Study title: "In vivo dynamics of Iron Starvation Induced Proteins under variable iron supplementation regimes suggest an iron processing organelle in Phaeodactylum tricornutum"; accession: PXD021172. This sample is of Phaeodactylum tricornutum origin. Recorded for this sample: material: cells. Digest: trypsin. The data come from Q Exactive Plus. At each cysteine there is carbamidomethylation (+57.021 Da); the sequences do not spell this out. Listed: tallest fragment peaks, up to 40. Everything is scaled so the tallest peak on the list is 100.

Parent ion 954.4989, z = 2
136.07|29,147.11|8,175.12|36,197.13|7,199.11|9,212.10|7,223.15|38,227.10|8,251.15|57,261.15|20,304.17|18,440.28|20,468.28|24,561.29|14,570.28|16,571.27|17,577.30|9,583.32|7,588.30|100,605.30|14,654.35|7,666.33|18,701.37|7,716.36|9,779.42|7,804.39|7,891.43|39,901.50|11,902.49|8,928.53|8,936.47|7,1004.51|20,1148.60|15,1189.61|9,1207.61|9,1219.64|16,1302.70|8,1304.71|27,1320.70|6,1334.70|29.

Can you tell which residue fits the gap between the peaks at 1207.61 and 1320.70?
A residue mass of 113.08, that of leucine or isoleucine (L/I), matches the observed gap of 113.09.

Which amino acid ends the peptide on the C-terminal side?
Lysine (K)

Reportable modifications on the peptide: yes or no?
The answer is no.

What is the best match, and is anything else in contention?
1. HLACLALNNLSIPTENK [0.90]

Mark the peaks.
147.11 (y1) | 199.11 (PT internal) | 223.15 (a2) | 251.15 (b2) | 261.15 (y2) | 304.17 (b3-H2O) | 570.28 (y5-H2O) | 571.27 (y5-NH3) | 588.30 (y5) | 666.33 (b6) | 701.37 (y6) | 779.42 (b7) | 901.50 (y8) | 1189.61 (b11-H2O) | 1207.61 (b11) | 1302.70 (b12-H2O) | 1320.70 (b12)

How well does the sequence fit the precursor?
That is an error of -5.4 ppm, since the calculated m/z is 954.5040.

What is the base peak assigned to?
m/z 588.30 is due to y5, that is, the last 5 residues (PTENK), charge 1+.

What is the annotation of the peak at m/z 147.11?
Identity of m/z 147.11: y1 - the last residue (K), charge 1+.